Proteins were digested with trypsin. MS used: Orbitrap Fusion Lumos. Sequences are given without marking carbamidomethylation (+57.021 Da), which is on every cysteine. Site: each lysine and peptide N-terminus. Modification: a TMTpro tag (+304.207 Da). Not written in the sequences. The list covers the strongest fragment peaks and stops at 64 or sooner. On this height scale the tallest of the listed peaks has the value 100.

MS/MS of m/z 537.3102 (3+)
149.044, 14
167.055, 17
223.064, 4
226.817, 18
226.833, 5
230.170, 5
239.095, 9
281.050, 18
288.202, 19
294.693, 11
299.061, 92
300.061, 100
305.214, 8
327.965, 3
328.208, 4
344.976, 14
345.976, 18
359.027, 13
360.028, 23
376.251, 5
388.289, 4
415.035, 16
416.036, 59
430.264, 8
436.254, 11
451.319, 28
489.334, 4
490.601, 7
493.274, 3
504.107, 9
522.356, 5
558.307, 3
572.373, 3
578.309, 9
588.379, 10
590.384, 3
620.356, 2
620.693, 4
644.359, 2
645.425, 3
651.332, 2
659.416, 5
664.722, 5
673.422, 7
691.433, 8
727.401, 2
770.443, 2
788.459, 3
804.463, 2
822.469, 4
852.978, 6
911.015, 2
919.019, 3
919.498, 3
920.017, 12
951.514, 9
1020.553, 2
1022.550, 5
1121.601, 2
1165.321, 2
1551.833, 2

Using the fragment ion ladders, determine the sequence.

The neutral mass calculated from the precursor m/z 537.3102 and charge 3+ is 1608.909 Da.

The y series is read from the C-terminus and starts from water plus a proton (19.018):
y1 451.319: +432.301 = K(+304.21)
y2 588.379: +137.060 = H
y3 659.416: +71.037 = A
y4 788.459: +129.043 = E
y5 919.498: +131.039 = M
y6 1020.553: +101.055 = T
y7 1121.601: +101.048 = T
Beyond the last y ion, up to the whole peptide (MH+): 488.32 = a gap consistent with A + L/I, after taking off the terminal +304.21

b ions: N-terminus first, starting mass one proton (1.007):
b1 376.251: +375.244 = A with the terminal +304.21
b2 489.334: +113.083 = L/I
b3 590.384: +101.050 = T
b4 691.433: +101.049 = T
b5 822.469: +131.036 = M
b6 951.514: +129.045 = E
b7 1022.550: +71.036 = A
MH+ less water exceeds the last b ion by 569.36, corresponding to a gap consistent with H + K(+304.21)

We match the spectrum to ALTTMEAHK, calculated mass 1608.915 Da. The masses do not tell L from I, so that choice is not read from the ladders.

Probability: 99%
Marked peaks: 294.69: y2^2, 305.21: intact tag, 376.25: b1, 451.32: y1, 489.33: b2, 572.37: b3-H2O, 588.38: y2, 590.38: b3, 659.42: y3, 673.42: b4-H2O, 691.43: b4, 770.44: y4-H2O, 788.46: y4, 804.46: b5-H2O, 822.47: b5, 919.50: y5, 951.51: b6, 1020.55: y6, 1022.55: b7, 1121.60: y7